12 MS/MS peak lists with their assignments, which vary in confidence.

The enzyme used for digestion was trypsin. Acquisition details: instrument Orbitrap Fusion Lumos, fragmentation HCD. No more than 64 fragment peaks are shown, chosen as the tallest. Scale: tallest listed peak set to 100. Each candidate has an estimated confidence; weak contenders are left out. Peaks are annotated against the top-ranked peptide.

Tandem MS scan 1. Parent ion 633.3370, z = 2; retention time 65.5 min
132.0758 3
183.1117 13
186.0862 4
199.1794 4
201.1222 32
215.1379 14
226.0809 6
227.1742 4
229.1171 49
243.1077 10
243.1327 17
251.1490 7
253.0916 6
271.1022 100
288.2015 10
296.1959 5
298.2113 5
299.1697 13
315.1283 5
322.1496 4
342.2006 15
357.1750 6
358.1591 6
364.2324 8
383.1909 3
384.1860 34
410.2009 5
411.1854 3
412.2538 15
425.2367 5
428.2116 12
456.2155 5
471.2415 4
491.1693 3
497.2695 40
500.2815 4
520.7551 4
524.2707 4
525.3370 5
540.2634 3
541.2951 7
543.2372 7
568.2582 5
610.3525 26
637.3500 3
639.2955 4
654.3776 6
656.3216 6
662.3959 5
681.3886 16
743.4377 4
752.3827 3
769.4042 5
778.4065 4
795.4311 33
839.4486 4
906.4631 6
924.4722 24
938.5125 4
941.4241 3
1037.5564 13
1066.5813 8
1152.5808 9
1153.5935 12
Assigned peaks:
m/z 271.1022: y2 +HD
m/z 384.1860: y3 +I
m/z 497.2695: y4 +L
m/z 610.3525: y5 +I
m/z 681.3886: y6 +A
m/z 795.4311: y7 +N
m/z 924.4722: y8 +E
m/z 1037.5564: y9 +L
m/z 1152.5808: y10 +D
m/z 229.1171: b2 +LD
m/z 342.2006: b3 +L
m/z 471.2415: b4 +E
m/z 656.3216: b6 +NA
m/z 769.4042: b7 +I
m/z 253.0916: y2-H2O
m/z 778.4065: y7-NH3
m/z 906.4631: y8-H2O
m/z 568.2582: b5-NH3
m/z 639.2955: b6-NH3
m/z 752.3827: b7-NH3
m/z 201.1222: a2
m/z 186.0862: internal NA
m/z 199.1794: internal IL-CO
m/z 215.1379: internal LE-CO
m/z 227.1742: internal IL
m/z 243.1327: internal LE
m/z 251.1490: internal IH
m/z 298.2113: internal AIL
m/z 299.1697: internal NAI
m/z 315.1283: internal ENA
m/z 357.1750: internal LEN
m/z 358.1591: internal DLE
m/z 364.2324: internal LIH
m/z 412.2538: internal NAIL
m/z 428.2116: internal LENA
m/z 1153.5935: y10 iso1
Call: LDLENAILIHD
Estimated probability: 0.99
Theoretical neutral mass: 1264.6663 Da
Cleavage: one end was not made by the enzyme
Stretches of unproven order: H10-D11

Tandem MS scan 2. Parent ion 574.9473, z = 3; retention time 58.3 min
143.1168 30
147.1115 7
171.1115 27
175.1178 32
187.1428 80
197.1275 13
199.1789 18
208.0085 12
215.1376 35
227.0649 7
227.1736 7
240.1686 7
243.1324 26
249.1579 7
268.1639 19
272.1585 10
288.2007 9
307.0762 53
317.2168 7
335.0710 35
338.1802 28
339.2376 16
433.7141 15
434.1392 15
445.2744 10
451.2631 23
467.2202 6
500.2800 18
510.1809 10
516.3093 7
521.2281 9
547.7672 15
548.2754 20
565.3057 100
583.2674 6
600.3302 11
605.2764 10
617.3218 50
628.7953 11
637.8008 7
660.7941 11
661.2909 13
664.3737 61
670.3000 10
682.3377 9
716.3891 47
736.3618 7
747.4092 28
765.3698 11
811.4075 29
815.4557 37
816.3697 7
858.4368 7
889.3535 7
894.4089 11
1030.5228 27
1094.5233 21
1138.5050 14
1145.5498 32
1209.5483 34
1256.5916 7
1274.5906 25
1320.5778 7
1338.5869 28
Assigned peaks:
m/z 175.1178: y1 +R
m/z 338.1802: y2 +Y
m/z 451.2631: y3 +L
m/z 565.3057: y4 +N
m/z 664.3737: y5 +V
m/z 811.4075: y6 +M(+15.99)
m/z 1094.5233: y9 +AT(-18.01)E
m/z 547.7672: y9²⁺
m/z 1209.5483: y10 +D
m/z 605.2764: y10²⁺
m/z 1338.5869: y11 +E
m/z 171.1115: b2 +VA
m/z 272.1585: b3 +T
m/z 548.2754: y4-NH3
m/z 747.4092: y6-CH4SO
m/z 1030.5228: y9-CH4SO
m/z 1145.5498: y10-CH4SO
m/z 1274.5906: y11-CH4SO
m/z 1320.5778: y11-H2O
m/z 660.7941: y11-H2O²⁺
m/z 661.2909: y11-NH3²⁺
m/z 682.3377: b7-H2O
m/z 765.3698: b8-H2O
m/z 894.4089: b9-H2O
m/z 143.1168: a2
m/z 187.1428: internal TL-CO
m/z 197.1275: internal TL-H2O
m/z 215.1376: internal TL
m/z 243.1324: internal LE
Call: VATLEDAT(-18.01)EM(+15.99)VNLYR
Estimated probability: 0.65
Not ruled out: VATLED(-18.01)ATEM(+15.99)VNLYR, probability 0.10; VATLEDATE(-18.01)M(+15.99)VNLYR, probability 0.05; something unlisted, probability 0.20
The site of the modification is ambiguous.

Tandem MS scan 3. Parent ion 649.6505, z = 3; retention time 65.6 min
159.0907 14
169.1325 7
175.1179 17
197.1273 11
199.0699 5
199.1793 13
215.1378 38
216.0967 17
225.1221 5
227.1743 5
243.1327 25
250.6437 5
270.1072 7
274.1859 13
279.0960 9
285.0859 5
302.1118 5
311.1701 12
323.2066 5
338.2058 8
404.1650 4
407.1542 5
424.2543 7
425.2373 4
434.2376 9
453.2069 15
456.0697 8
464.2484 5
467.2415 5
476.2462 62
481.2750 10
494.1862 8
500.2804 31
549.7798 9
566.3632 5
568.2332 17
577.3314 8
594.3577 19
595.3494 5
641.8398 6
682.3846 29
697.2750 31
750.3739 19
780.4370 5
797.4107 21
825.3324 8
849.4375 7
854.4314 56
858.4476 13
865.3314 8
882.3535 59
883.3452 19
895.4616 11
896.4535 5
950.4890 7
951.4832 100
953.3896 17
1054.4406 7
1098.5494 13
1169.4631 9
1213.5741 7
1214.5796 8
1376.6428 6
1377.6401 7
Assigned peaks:
m/z 175.1179: y1 +R
m/z 274.1859: y2 +V
m/z 682.3846: y6
m/z 797.4107: y7 +D
m/z 854.4314: y8 +G
m/z 951.4832: y9 +P
m/z 476.2462: y9²⁺
m/z 1098.5494: y10 +F
m/z 549.7798: y10²⁺
m/z 1213.5741: y11 +D
m/z 1376.6428: y12 +Y
m/z 243.1327: b2 +EL
m/z 467.2415: y9-H2O²⁺
m/z 225.1221: b2-H2O
m/z 338.2058: b3-H2O
m/z 425.2373: b4-H2O
m/z 215.1378: a2
m/z 199.0699: internal DT(-18.01)
m/z 199.1793: internal LL-CO
m/z 216.0967: internal SQ
m/z 227.1743: internal LL
m/z 270.1072: internal PGD
m/z 279.0960: internal YD
m/z 407.1542: internal QYD
m/z 494.1862: internal SQYD
m/z 1214.5796: y11 iso1
m/z 1377.6401: y12 iso1
Call: ELLSQYDFPGDDT(-18.01)PIVR
Estimated probability: 0.45
Not ruled out: ELLSQYDFPGDD(-18.01)TPIVR, probability 0.40; something unlisted, probability 0.15
The site of the modification is ambiguous.

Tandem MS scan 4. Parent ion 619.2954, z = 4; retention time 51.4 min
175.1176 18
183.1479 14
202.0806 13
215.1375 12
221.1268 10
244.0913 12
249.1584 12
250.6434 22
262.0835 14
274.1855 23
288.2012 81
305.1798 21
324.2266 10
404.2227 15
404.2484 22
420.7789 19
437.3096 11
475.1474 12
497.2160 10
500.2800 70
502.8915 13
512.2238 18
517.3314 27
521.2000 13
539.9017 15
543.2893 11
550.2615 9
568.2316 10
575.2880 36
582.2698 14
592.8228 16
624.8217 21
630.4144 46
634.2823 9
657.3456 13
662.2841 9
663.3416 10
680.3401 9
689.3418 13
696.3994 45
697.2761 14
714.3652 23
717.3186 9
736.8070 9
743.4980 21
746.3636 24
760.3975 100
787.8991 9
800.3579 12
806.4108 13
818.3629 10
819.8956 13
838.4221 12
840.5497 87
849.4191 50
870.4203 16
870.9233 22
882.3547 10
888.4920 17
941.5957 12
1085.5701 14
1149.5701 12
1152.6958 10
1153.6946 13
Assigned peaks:
m/z 175.1176: y1 +R
m/z 288.2012: y2 +L
m/z 1149.5701: y9
m/z 575.2880: y9²⁺
m/z 624.8217: y10²⁺ +V
m/z 689.3418: y11²⁺ +E
m/z 746.3636: y12²⁺ +N
m/z 819.8956: y13²⁺ +F
m/z 870.4203: y14²⁺ +T
m/z 202.0806: b2 +NS
m/z 521.2000: b5 +TAM(+15.99)
m/z 634.2823: b6 +L
m/z 680.3401: y11-H2O²⁺
m/z 717.3186: b7-H2O
m/z 818.3629: b8-H2O
m/z 870.9233: y14²⁺ iso1
Call: NSTAM(+15.99)LTTFNEVNM(+31.99)KPIMDLR
Estimated probability: 0.45
Not ruled out: NSTAM(+15.99)LTTFNEVNMKPIM(+31.99)DLR, probability 0.45
The site of the modification is ambiguous.

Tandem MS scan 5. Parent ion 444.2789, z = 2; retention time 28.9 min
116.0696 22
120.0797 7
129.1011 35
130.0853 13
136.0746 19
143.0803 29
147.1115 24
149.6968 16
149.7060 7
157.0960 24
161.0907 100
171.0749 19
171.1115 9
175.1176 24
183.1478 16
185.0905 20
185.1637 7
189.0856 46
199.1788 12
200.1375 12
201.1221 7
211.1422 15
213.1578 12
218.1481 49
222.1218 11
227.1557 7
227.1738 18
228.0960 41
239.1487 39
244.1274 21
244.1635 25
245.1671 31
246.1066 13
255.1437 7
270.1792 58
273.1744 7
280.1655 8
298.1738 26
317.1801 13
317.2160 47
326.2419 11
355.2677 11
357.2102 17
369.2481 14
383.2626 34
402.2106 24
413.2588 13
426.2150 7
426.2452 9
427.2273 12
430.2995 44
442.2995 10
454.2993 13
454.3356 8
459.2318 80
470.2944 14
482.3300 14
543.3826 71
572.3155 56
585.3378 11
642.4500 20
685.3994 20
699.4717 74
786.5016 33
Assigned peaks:
m/z 147.1115: y1 +K
m/z 218.1481: y2 +A
m/z 317.2160: y3 +V
m/z 430.2995: y4 +L
m/z 543.3826: y5 +L
m/z 642.4500: y6 +V
m/z 699.4717: y7 +G
m/z 786.5016: y8 +S
m/z 189.0856: b2 +TS
m/z 246.1066: b3 +G
m/z 129.1011: y1-H2O
m/z 130.0853: y1-NH3
m/z 200.1375: y2-H2O
m/z 201.1221: y2-NH3
m/z 171.0749: b2-H2O
m/z 228.0960: b3-H2O
m/z 161.0907: a2
m/z 244.1274: internal SGV
m/z 270.1792: internal GVL
m/z 326.2419: internal VLL
m/z 357.2102: internal SGVL
m/z 383.2626: internal GVLL
Call: TSGVLLVAK
Estimated probability: 0.99
Theoretical neutral mass: 886.5488 Da
Cleavage: one end was not made by the enzyme
Stretches of unproven order: none

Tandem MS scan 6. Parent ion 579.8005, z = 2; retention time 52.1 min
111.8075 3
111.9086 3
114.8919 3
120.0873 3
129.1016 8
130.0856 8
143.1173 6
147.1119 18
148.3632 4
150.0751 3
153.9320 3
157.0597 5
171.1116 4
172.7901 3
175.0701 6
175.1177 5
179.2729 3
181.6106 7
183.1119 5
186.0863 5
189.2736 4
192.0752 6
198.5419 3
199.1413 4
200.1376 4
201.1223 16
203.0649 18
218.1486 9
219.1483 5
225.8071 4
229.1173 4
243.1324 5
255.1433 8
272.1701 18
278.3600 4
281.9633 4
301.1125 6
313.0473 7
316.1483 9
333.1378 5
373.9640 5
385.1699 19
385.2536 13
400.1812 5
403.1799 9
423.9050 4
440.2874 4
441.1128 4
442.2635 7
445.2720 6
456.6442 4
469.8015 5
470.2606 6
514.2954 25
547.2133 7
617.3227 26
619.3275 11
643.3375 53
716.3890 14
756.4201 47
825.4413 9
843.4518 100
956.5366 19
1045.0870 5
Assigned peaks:
m/z 175.1177: y1 +R
m/z 272.1701: y2 +P
m/z 385.2536: y3 +L
m/z 514.2954: y4 +E
m/z 643.3375: y5 +E
m/z 756.4201: y6 +L
m/z 843.4518: y7 +S
m/z 956.5366: y8 +I
m/z 203.0649: b2 +SD
m/z 316.1483: b3 +I
m/z 403.1799: b4 +S
m/z 255.1433: y2-NH3
m/z 825.4413: y7-H2O
m/z 470.2606: y8-NH3²⁺
m/z 385.1699: b4-H2O
m/z 175.0701: a2
m/z 183.1119: internal IS-H2O
m/z 201.1223: internal IS
m/z 229.1173: internal DI
m/z 243.1324: internal LE
Call: SDISLEELPR
Estimated probability: 0.99
Theoretical neutral mass: 1157.5928 Da
Cleavage: one end was not made by the enzyme
Stretches of unproven order: S1-D2

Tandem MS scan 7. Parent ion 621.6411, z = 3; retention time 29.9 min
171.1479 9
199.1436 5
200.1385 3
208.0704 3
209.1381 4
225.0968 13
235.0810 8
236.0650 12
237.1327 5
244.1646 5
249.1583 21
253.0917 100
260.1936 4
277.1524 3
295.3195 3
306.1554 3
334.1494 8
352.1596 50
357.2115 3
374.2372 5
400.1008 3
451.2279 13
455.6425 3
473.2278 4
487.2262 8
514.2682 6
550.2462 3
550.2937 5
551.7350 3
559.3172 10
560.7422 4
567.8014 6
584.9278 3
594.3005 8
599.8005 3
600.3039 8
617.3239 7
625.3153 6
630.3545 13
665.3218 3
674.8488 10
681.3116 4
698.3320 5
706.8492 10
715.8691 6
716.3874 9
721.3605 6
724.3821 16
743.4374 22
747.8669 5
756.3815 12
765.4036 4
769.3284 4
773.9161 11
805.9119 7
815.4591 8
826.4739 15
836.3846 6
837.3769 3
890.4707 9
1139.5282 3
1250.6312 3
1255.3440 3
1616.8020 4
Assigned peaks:
m/z 260.1936: y2 +LK
m/z 374.2372: y3 +N
m/z 559.3172: y5 +GQ
m/z 630.3545: y6 +A
m/z 743.4374: y7 +L
m/z 890.4707: y8 +M(+15.99)
m/z 514.2682: y9²⁺ +H
m/z 599.8005: y11²⁺ +GN
m/z 706.8492: y13²⁺ +VD
m/z 756.3815: y14²⁺ +V
m/z 805.9119: y15²⁺ +V
m/z 253.0917: b2 +DH
m/z 352.1596: b3 +V
m/z 451.2279: b4 +V
m/z 550.2937: b5 +V
m/z 665.3218: b6 +D
m/z 836.3846: b8 +GN
m/z 487.2262: b9²⁺ +H
m/z 560.7422: b10²⁺ +M(+15.99)
m/z 681.3116: b13²⁺ +LAG
m/z 357.2115: y3-NH3
m/z 826.4739: y8-CH4SO
m/z 567.8014: y11-CH4SO²⁺
m/z 674.8488: y13-CH4SO²⁺
m/z 698.3320: y13-NH3²⁺
m/z 724.3821: y14-CH4SO²⁺
m/z 747.8669: y14-NH3²⁺
m/z 773.9161: y15-CH4SO²⁺
m/z 235.0810: b2-H2O
m/z 334.1494: b3-H2O
m/z 551.7350: b10-H2O²⁺
m/z 225.0968: a2
m/z 600.3039: p-CH4SO³⁺
m/z 171.1479: internal VV-CO
m/z 199.1436: internal VV
m/z 209.1381: internal HV-CO
m/z 237.1327: internal HV
Call: DHVVVDGNHM(+15.99)LAGQNLK
Estimated probability: 0.99
Theoretical neutral mass: 1861.9105 Da
Cleavage: one end was not made by the enzyme
Stretches of unproven order: D1-H2, G7-N8, L16-K17

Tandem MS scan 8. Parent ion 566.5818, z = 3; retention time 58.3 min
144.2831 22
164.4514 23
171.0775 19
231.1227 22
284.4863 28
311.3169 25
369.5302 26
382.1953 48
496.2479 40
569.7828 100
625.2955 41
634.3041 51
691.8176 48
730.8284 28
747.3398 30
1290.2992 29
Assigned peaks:
m/z 382.1953: y5²⁺
m/z 496.2479: y7²⁺ +LD
m/z 569.7828: y8²⁺ +F
m/z 634.3041: y9²⁺ +E
m/z 691.8176: y10²⁺ +D
m/z 625.2955: y9-H2O²⁺
m/z 747.3398: y11-H2O²⁺
Call: EGEDEFLDDW(+31.99)RVR
Estimated probability: 0.35
Not ruled out: something unlisted, probability 0.65

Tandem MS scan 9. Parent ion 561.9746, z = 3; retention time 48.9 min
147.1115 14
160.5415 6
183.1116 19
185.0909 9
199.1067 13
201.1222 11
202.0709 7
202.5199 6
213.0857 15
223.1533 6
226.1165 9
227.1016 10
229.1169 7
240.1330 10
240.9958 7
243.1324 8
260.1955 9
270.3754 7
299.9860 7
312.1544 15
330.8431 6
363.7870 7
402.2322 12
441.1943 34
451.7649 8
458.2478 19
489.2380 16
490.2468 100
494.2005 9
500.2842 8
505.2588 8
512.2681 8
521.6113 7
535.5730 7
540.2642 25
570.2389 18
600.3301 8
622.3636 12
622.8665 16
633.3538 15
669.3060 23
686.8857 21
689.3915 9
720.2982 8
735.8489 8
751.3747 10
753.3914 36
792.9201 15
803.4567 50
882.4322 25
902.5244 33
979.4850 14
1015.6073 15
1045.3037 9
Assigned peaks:
m/z 147.1115: y1 +K
m/z 505.2588: y4 +ETQ
m/z 633.3538: y5 +K
m/z 803.4567: y7 +GI
m/z 402.2322: y7²⁺
m/z 902.5244: y8 +V
m/z 451.7649: y8²⁺
m/z 1015.6073: y9 +I
m/z 622.3636: y11²⁺ +VE
m/z 686.8857: y12²⁺ +E
m/z 183.1116: b2 +(+26.02)-VG
m/z 312.1544: b3 +E
m/z 441.1943: b4 +E
m/z 540.2642: b5 +V
m/z 669.3060: b6 +E
m/z 512.2681: a5
m/z 622.8665: y11²⁺ iso1
Call: (+26.02)-VGEEVEIVGIKETQK
Estimated probability: 0.85
Not ruled out: something unlisted, probability 0.15
Theoretical neutral mass: 1682.9091 Da
Stretches of unproven order: V1-G2, G9-I10, E12-Q14

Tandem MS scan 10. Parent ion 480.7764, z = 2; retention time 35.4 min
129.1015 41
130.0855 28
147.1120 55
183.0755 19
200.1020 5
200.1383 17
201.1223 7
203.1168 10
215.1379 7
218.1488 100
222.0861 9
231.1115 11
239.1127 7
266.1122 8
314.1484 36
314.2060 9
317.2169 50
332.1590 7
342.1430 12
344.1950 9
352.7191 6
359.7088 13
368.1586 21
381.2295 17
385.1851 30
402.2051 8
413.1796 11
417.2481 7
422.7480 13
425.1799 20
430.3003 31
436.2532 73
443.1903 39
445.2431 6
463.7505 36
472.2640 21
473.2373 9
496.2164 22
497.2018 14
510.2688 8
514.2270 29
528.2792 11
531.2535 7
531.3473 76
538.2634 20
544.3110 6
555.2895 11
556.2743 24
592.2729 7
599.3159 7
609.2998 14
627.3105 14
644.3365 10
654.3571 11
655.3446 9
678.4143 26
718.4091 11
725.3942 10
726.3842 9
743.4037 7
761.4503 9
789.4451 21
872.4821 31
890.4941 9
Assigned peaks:
m/z 147.1120: y1 +K
m/z 218.1488: y2 +A
m/z 317.2169: y3 +V
m/z 430.3003: y4 +L
m/z 531.3473: y5 +T
m/z 678.4143: y6 +F
m/z 761.4503: y7 +T(-18.01)
m/z 381.2295: y7²⁺
m/z 200.1020: b2 +AQ
m/z 531.2535: b5 +T(-18.01)FT
m/z 644.3365: b6 +L
m/z 743.4037: b7 +V
m/z 129.1015: y1-H2O
m/z 130.0855: y1-NH3
m/z 200.1383: y2-H2O
m/z 201.1223: y2-NH3
m/z 872.4821: y8-NH3
m/z 436.2532: y8-H2O²⁺
m/z 183.0755: b2-NH3
m/z 266.1122: b3-NH3
m/z 413.1796: b4-NH3
m/z 514.2270: b5-NH3
m/z 627.3105: b6-NH3
m/z 725.3942: b7-H2O
m/z 726.3842: b7-NH3
m/z 472.2640: p-NH3²⁺
m/z 203.1168: internal T(-18.01)F-CO
m/z 215.1379: internal TL
m/z 231.1115: internal T(-18.01)F
m/z 314.1484: internal T(-18.01)FT-H2O
m/z 314.2060: internal TLV
m/z 332.1590: internal T(-18.01)FT
m/z 445.2431: internal T(-18.01)FTL
Call: AQT(-18.01)FTLVAK
Estimated probability: 0.75
Not ruled out: QAT(-18.01)FTLVAK, probability 0.15
The order of two neighbouring residues is in doubt.

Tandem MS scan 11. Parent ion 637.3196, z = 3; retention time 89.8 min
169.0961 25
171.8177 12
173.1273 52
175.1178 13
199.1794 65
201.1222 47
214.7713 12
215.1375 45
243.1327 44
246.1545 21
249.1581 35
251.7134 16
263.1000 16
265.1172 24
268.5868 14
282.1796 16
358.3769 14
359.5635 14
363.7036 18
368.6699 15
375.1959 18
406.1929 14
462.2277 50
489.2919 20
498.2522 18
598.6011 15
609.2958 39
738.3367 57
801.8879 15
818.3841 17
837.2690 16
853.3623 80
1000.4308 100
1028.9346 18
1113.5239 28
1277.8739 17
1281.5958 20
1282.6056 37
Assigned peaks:
m/z 175.1178: y1 +R
m/z 246.1545: y2 +A
m/z 375.1959: y3 +E
m/z 462.2277: y4 +S
m/z 609.2958: y5 +F
m/z 738.3367: y6 +Q(+0.98)
m/z 853.3623: y7 +D
m/z 1000.4308: y8 +F
m/z 1113.5239: y9 +I
m/z 1281.5958: y11 +PA
m/z 201.1222: b2 +SL
m/z 282.1796: b3-H2O
m/z 498.2522: b5-H2O
m/z 173.1273: a2
m/z 169.0961: internal PA
m/z 263.1000: internal FD
Call: SLVTDLPAIFDQ(+0.98)FSEAR
Estimated probability: 0.99
Theoretical neutral mass: 1908.9469 Da
Stretches of unproven order: S1-L2, V3-L6, P7-A8

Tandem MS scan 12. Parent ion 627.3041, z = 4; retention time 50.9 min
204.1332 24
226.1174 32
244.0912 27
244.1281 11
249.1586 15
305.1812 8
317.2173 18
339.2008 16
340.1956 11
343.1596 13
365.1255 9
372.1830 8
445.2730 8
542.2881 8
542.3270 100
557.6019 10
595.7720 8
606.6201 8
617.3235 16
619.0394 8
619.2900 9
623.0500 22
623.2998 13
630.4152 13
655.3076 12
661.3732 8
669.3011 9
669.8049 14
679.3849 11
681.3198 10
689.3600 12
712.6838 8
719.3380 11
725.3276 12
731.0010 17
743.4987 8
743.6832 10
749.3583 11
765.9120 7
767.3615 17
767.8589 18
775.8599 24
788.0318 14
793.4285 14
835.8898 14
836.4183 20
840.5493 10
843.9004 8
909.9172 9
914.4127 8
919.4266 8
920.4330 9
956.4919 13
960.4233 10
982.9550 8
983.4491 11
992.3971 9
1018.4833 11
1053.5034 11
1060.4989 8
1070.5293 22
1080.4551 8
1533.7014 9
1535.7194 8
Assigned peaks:
m/z 204.1332: y2 +GK
m/z 317.2173: y3 +L
m/z 445.2730: y4 +Q
m/z 542.3270: y5 +P
m/z 679.3849: y6 +H
m/z 340.1956: y6²⁺
m/z 793.4285: y7 +N
m/z 956.4919: y8 +Y
m/z 1070.5293: y9 +N
m/z 1533.7014: y13
m/z 767.3615: y13²⁺
m/z 835.8898: y14²⁺ +H
m/z 557.6019: y14³⁺
m/z 606.6201: y15³⁺ +F
m/z 1018.4833: y17²⁺ +AF
m/z 244.1281: b2 +KD
m/z 372.1830: b3 +Q
m/z 542.2881: b5 +VA
m/z 689.3600: b6 +F
m/z 836.4183: b7 +F
m/z 595.7720: b10²⁺ +HGC(+57.02)
m/z 669.3011: b11²⁺ +F
m/z 775.8599: b13²⁺ +VN
m/z 914.4127: b15²⁺ +YN
m/z 982.9550: b16²⁺ +H
m/z 1053.5034: y9-NH3
m/z 226.1174: b2-H2O
m/z 623.0500: p-NH3⁴⁺
m/z 244.0912: internal DQ
m/z 339.2008: internal PQL
m/z 343.1596: internal DQV
m/z 365.1255: internal GC(+57.02)F
m/z 623.2998: p-NH3⁴⁺ iso1
m/z 669.8049: b11²⁺ iso1
m/z 767.8589: y13²⁺ iso1
m/z 983.4491: b16²⁺ iso1
Call: KDQVAFFHGC(+57.02)FVNYNHPQLGK
Estimated probability: 0.99
Theoretical neutral mass: 2505.2012 Da
Cleavage: one end was not made by the enzyme
Stretches of unproven order: K1-D2, G9-C10, G20-K21